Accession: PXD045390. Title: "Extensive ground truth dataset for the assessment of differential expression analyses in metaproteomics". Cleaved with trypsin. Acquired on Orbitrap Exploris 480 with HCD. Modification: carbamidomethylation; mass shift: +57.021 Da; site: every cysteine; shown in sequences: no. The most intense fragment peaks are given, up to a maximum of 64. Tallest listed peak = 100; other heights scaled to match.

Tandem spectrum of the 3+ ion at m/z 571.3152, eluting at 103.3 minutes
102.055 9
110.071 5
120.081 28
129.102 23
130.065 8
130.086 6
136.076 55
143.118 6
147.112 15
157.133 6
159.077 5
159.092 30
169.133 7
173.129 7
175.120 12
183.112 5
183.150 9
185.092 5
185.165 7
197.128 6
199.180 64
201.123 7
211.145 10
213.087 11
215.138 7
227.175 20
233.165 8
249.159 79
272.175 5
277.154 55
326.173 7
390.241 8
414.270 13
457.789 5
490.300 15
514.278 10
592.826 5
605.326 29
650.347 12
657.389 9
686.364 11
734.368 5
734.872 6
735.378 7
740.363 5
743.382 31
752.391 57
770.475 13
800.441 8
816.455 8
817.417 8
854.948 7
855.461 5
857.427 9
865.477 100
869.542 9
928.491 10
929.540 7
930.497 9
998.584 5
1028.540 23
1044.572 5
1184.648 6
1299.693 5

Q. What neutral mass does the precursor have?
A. (m/z − 1.00728) × 3 = 1710.924 Da.

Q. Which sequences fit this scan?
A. LLWDDAEVIKDGPIK (almost certain, 99%)

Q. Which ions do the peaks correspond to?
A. 102.055 E immonium | 129.102 y1-H2O | 130.086 y1-NH3 | 147.112 y1 | 159.092 W immonium | 199.180 a2 | 227.175 b2 | 414.270 y4 | 592.826 y11++ | 650.347 y12++ | 657.389 y6 | 734.368 y13-H2O++ | 734.872 y13-NH3++ | 735.378 y13-NH3++ iso1 | 743.382 y13++ | 770.475 y7 | 869.542 y8 | 998.584 y9 | 1184.648 y11

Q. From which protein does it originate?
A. 2-oxoglutarate dehydrogenase E1 component (sucA, Q1MAW4, Rhizobium johnstonii), residues 885 to 899 (shared; other genes: 15).

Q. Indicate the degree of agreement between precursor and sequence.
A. The mass error is +2.6 ppm, as the calculated m/z is 571.3137.

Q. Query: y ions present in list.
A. y1, y4, y6, y7, y8, y9, y11, y12 and y13.

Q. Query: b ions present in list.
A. b2.